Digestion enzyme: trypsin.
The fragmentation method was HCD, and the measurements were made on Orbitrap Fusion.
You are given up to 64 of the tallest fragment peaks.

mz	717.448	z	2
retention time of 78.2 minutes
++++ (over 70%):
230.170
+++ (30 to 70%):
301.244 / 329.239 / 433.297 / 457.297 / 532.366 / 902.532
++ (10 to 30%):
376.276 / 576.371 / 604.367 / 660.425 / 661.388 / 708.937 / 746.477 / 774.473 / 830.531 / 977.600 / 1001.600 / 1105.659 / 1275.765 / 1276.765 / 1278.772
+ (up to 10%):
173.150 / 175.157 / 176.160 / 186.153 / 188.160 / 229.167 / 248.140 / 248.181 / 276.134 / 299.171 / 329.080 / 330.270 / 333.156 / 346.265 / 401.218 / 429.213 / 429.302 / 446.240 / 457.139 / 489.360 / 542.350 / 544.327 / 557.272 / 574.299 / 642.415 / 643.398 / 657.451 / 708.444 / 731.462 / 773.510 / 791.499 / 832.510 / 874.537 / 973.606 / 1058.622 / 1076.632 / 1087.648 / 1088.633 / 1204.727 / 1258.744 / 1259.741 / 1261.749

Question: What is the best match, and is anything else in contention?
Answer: {"[TMT6plex]-VQFGLQVGK[TMT6plex]": "99%"}

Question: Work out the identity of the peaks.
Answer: y1 376.276, y2 433.297, y3 532.366, y4 660.425, y5 773.510, y6 830.531, y7 977.600, y8 1105.659, b1 329.239, b2 457.297, b3 604.367, b4 661.388, b5 774.473, b6 902.532, b7 1001.600, b8 1058.622, y4-18 642.415, y4-17 643.398, y8-17 1088.633, a1 301.244, a2 429.302, a3 576.371, a5 746.477, a6 874.537, a7 973.606, parent-18^2 708.444, parent-17^2 708.937, int. QF-28 248.140, int. QF 276.134, int. GLQ 299.171, int. QFG 333.156, int. QFGL 446.240, intact tag 230.170

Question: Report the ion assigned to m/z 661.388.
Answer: That peak, m/z 661.388, is b4: the first 4 residues (VQFG), charge 1+.

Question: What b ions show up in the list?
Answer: b1, b2, b3, b4, b5, b6, b7 and b8.

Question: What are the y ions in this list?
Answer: y1, y2, y3, y4, y5, y6, y7 and y8.

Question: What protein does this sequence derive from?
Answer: Pyruvate kinase (Pyk, O62619), residues 492 to 500.